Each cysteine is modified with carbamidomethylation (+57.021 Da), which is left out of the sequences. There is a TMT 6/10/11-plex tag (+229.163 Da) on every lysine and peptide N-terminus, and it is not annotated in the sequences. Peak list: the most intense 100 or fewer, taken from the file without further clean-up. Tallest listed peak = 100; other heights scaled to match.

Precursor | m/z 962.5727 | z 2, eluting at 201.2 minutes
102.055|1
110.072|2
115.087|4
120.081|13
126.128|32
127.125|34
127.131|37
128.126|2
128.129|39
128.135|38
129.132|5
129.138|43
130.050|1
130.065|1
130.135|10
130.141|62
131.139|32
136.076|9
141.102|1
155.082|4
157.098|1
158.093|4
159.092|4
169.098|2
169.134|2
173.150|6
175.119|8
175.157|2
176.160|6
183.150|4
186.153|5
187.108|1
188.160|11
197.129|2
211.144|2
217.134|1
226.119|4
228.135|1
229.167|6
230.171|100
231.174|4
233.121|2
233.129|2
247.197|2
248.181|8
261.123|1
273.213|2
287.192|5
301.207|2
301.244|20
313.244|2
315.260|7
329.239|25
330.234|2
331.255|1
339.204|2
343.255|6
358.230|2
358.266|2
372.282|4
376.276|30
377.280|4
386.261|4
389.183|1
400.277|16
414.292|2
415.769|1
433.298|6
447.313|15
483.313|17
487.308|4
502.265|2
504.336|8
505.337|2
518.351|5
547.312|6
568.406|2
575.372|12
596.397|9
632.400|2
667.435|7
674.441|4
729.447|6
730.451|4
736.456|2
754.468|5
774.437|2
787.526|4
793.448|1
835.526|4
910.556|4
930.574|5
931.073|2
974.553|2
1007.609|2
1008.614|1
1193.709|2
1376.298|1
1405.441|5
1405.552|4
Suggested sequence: VAM(+15.99)LASVGYLVGAAK
Reliability: confident
Modifications: oxidation on M3; Bond coverage: 12 of 14; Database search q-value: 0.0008; Protein: Light harvesting protein (Lhcf59, R1BTM8); Position in protein: 76-90; Observed mass: 1923.131 Da
Fragment matches: 376.276 (y1); 447.313 (y2); 518.351 (y3); 575.372 (y4); 674.441 (y5); 787.526 (y6); 1007.609 (y8); 1193.709 (y10); 329.239 (b1); 400.277 (b2); 547.312 (b3); 974.553 (b8); 358.266 (y1-H2O); 483.313 (b3-CH4SO); 596.397 (b4-CH4SO); 667.435 (b5-CH4SO); 754.468 (b6-CH4SO); 910.556 (b8-CH4SO); 301.244 (a1); 372.282 (a2); 930.574 (precursor-CH4SO 2+); 228.135 (int(VGA)); 136.076 (Imm-Y); 230.171 (cleaved tag); 126.128 (reporter ion); 127.125 (reporter ion); 127.131 (reporter ion); 128.126 (reporter ion); 128.129 (reporter ion); 128.135 (reporter ion); 129.132 (reporter ion); 129.138 (reporter ion); 130.135 (reporter ion); 130.141 (reporter ion); 131.139 (reporter ion); 231.174 (cleaved tag iso1); 377.280 (y1 iso1); 931.073 (precursor-CH4SO 2+ iso1); 1008.614 (y8 iso1)

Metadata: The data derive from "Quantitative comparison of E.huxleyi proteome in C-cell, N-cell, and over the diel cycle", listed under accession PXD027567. The origin of the sample is Emiliania huxleyi. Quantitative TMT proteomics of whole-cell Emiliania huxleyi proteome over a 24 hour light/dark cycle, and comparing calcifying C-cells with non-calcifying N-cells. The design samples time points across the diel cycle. Digest: trypsin. Data were collected with HCD fragmentation on Q Exactive HF.